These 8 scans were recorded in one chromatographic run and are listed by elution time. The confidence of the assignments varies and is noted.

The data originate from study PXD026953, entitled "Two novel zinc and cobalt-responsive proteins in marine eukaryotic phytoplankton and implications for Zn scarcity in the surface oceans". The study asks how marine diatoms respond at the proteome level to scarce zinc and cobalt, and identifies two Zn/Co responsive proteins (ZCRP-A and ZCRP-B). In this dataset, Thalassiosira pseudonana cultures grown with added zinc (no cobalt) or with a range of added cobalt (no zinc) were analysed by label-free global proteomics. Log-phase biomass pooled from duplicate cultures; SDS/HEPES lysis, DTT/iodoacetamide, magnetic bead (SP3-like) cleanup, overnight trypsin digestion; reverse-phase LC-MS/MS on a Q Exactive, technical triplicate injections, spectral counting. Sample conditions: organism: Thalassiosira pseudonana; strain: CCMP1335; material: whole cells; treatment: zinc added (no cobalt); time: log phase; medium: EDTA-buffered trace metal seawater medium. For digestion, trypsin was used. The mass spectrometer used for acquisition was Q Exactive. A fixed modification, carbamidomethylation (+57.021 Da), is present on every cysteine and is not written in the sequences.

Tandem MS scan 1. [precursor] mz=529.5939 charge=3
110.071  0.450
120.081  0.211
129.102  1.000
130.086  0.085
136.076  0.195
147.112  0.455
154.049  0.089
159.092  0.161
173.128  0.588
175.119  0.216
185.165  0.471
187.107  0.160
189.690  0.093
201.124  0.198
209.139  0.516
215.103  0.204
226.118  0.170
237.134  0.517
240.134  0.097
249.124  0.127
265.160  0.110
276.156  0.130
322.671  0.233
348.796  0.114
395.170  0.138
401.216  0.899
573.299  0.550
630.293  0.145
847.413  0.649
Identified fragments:
* 175.119 = y1
* 401.216 = y3
* 265.160 = y4++
* 322.671 = y5++
* 630.293 = y10++
* 215.103 = b2
* 187.107 = a2
Interpretation: VDLKNEEDDKPER
Assignment confidence: 99%
Calculated monoisotopic mass: 1585.7584 Da
Cleavages seen: 6 of 12
Protein match: Uncharacterized protein (THAPSDRAFT_22483, B8C0M3)
Order not fixed by the main ion series: V1-D2, K4-D8, P11-E12

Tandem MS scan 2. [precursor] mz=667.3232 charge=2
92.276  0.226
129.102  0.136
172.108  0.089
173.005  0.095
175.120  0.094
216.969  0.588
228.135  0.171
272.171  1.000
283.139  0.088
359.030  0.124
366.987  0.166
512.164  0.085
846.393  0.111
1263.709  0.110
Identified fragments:
* 175.120 = y1
* 272.171 = y2
* 846.393 = b8
* 283.139 = int PGQ
Interpretation: DTPGQYIATDPR
Assignment confidence: 90%
Calculated monoisotopic mass: 1332.6310 Da
Cleavages seen: 3 of 11
Protein match: Spliceosome associated factor 3b, subunit 3 130kD spliceosome associated protein (THAPS_35239, B5YNU8)
Order not fixed by the main ion series: D1-A8, T9-D10

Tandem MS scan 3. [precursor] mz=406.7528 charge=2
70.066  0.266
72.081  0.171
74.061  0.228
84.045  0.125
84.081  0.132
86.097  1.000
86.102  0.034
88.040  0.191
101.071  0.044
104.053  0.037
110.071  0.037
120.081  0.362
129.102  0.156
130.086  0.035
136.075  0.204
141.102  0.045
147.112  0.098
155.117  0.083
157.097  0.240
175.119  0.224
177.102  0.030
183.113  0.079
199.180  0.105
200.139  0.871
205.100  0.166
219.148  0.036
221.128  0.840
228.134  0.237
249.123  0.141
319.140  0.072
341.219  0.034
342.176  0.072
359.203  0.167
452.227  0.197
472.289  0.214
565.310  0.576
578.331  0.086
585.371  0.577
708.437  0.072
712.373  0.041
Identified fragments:
* 175.119 = y1
* 359.203 = y3
* 472.289 = y4
* 585.371 = y5
* 228.134 = b2
* 341.219 = b3
* 342.176 = y3-NH3
* 200.139 = a2
* 70.066 = immonium P
* 86.097 = immonium L/I
Interpretation: NIILPSR
Assignment confidence: 80%

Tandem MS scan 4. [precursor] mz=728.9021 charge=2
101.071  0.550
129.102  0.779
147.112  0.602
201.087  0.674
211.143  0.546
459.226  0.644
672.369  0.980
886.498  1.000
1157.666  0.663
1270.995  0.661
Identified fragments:
* 147.112 = y1
* 886.498 = y8
* 1157.666 = y11
* 201.087 = b2
* 672.369 = b7
* 129.102 = y1-H2O
* 101.071 = immonium Q
Interpretation: AEVTGITLSPNQVK
Assignment confidence: 90%
Calculated monoisotopic mass: 1455.7933 Da
Cleavages seen: 5 of 13
Protein match: Sterol-c-methyltransferase (THAPSDRAFT_37444, B8CCA1)
Order not fixed by the main ion series: A1-E2, T4-I6, L8-V13

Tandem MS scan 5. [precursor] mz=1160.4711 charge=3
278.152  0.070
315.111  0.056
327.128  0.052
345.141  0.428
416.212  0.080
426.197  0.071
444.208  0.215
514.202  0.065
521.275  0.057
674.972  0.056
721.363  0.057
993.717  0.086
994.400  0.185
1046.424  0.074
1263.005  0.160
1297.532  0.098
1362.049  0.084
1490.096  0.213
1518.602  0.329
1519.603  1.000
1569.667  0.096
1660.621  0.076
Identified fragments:
* 278.152 = y2
* 521.275 = y4
* 721.363 = y6
* 1660.621 = y14
* 1297.532 = y23++
* 1490.096 = y27++
* 1518.602 = y28++
* 345.141 = b4
* 444.208 = b5
* 327.128 = b4-H2O
* 426.197 = b5-H2O
* 416.212 = a5
* 315.111 = int GPC
Interpretation: SAADVGPCGAAATVQCSTDCGYEAEDDAEKDMK
Assignment confidence: 90%
Calculated monoisotopic mass: 3478.3905 Da
Cleavages seen: 8 of 32
Protein match: Uncharacterized protein (THAPS_25387, B5YLZ3)
Order not fixed by the main ion series: S1-D4, P7-A10, A11-D19, C20-D27, A28-E29, K30-D31, M32-K33

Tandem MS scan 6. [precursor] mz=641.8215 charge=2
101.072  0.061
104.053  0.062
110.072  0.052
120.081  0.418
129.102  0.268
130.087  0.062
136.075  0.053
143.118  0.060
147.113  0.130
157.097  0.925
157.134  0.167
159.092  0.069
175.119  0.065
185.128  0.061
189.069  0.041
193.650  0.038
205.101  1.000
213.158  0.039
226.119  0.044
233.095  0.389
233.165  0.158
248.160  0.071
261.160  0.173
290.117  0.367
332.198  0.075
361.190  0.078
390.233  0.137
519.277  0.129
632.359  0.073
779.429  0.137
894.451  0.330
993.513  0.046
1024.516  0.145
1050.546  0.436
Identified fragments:
* 147.113 = y1
* 248.160 = y2
* 390.233 = y4
* 519.277 = y5
* 632.359 = y6
* 779.429 = y7
* 894.451 = y8
* 1050.546 = y10
* 233.095 = b2
* 290.117 = b3
* 129.102 = y1-H2O
* 130.087 = y1-NH3
* 205.101 = a2
* 157.097 = int GV
* 189.069 = int MG
* 233.165 = int FI-CO
* 261.160 = int FI
* 104.053 = immonium M
* 120.081 = immonium F
Interpretation: TMGVDFIEAATK
Assignment confidence: 99%
Calculated monoisotopic mass: 1281.6275 Da
Cleavages seen: 9 of 11
Order not fixed by the main ion series: T1-M2

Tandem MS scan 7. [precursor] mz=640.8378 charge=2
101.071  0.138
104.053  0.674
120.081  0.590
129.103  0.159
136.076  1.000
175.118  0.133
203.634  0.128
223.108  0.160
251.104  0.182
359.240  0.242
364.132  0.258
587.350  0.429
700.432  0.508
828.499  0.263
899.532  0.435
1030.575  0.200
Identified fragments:
* 175.118 = y1
* 359.240 = y3
* 587.350 = y5
* 700.432 = y6
* 828.499 = y7
* 899.532 = y8
* 1030.575 = y9
* 251.104 = b2
* 364.132 = b3-H2O
* 223.108 = a2
* 101.071 = immonium Q
* 104.053 = immonium M
* 136.076 = immonium Y
Interpretation: YSMAQIVEAIR
Assignment confidence: 99%
Calculated monoisotopic mass: 1279.6595 Da
Cleavages seen: 7 of 10
Protein match: L-lactate dehydrogenase (THAPSDRAFT_3353, B8BXJ5)
Order not fixed by the main ion series: Y1-S2, V7-E8, A9-I10

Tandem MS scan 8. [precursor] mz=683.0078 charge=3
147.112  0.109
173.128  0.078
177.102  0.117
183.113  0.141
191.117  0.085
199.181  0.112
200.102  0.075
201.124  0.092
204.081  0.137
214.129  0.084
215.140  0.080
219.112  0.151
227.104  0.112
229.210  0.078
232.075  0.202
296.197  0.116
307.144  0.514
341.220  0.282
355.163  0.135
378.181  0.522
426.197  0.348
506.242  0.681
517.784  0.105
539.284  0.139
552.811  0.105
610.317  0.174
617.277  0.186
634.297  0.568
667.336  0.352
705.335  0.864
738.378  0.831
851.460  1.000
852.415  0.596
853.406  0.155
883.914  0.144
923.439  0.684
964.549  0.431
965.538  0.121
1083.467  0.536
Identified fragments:
* 147.112 = y1
* 307.144 = y2
* 378.181 = y3
* 506.242 = y5
* 634.297 = y6
* 705.335 = y7
* 852.415 = y8
* 923.439 = y9
* 1083.467 = y10
* 426.197 = b4
* 610.317 = b6
* 667.336 = b7
* 738.378 = b8
* 851.460 = b9
* 964.549 = b10
* 617.277 = y6-NH3
* 191.117 = int AF-CO
* 200.102 = int QA
* 204.081 = int CA-CO
* 219.112 = int AF
* 227.104 = int PE
* 232.075 = int CA
* 355.163 = int PEQ
* 539.284 = int PEQAI
Interpretation: APEQAIGALLCAFAQGAACK
Assignment confidence: 98%
Calculated monoisotopic mass: 2046.0027 Da
Cleavages seen: 14 of 19
Protein match: Uncharacterized protein (THAPSDRAFT_21058, B8BSB4)
Order not fixed by the main ion series: A1-Q4, A5-I6, G16-A17